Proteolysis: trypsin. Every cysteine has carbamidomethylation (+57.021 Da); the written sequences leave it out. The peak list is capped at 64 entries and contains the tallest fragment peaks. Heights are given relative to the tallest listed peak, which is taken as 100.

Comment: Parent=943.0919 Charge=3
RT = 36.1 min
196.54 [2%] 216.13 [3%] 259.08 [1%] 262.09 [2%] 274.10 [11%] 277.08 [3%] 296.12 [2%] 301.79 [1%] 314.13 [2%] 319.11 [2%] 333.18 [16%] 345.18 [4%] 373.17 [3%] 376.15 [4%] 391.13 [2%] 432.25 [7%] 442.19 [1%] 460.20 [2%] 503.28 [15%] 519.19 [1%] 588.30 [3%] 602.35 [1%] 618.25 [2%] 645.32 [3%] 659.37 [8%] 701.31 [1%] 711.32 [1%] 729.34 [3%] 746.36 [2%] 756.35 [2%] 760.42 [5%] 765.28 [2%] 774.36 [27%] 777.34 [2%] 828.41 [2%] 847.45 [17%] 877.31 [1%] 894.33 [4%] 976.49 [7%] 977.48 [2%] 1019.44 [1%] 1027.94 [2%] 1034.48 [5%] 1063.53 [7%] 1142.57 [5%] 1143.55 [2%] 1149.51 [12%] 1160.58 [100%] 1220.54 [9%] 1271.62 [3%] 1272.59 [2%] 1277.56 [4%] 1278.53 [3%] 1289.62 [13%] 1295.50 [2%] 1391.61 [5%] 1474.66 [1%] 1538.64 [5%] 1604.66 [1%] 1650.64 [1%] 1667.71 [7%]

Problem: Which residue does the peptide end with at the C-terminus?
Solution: K = lysine.

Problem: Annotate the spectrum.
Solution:
216.13 → internal SK
259.08 → internal M[Oxidation]E-18
262.09 → internal NM[Oxidation]
274.10 → b3
277.08 → internal M[Oxidation]E
296.12 → internal EPS-18
314.13 → internal EPS
319.11 → internal GNM[Oxidation]
333.18 → y3
345.18 → a4
373.17 → b4
376.15 → internal PYD
391.13 → internal NM[Oxidation]E
432.25 → y4
442.19 → b5-18
460.20 → b5
503.28 → y5
588.30 → b6
602.35 → y6
618.25 → internal PYDAGN
645.32 → b7
659.37 → y7
756.35 → b8-18
760.42 → y8
774.36 → b8
847.45 → y9
976.49 → y10
1034.48 → b10
1063.53 → y11
1142.57 → y12-18
1143.55 → y12-17
1149.51 → b11
1160.58 → y12
1220.54 → b12
1271.62 → y13-18
1272.59 → y13-17
1277.56 → b13
1289.62 → y13
1391.61 → b14
1538.64 → b15
1650.64 → b16-17

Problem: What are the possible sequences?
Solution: TGDVSKGEPYDAGNM[Oxidation]EPSESTGVAVGEK
Probability: 0.99
Could also be: n/a